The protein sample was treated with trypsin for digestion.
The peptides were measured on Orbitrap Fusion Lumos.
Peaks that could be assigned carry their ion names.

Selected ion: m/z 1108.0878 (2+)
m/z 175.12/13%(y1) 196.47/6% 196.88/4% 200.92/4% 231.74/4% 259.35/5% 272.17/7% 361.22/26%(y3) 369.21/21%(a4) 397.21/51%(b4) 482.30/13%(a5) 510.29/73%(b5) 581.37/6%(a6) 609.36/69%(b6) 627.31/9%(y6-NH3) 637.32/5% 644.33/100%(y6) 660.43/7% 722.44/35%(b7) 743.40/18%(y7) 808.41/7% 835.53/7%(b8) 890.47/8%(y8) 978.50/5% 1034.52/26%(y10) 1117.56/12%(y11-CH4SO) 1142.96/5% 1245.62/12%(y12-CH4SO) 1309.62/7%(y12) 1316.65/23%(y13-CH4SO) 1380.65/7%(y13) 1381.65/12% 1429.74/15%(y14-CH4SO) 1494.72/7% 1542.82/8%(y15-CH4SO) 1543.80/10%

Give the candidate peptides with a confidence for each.
- [Gln->pyro-Glu]-QTALIVLLAQM[Oxidation]GSFVPADSVR [almost certain]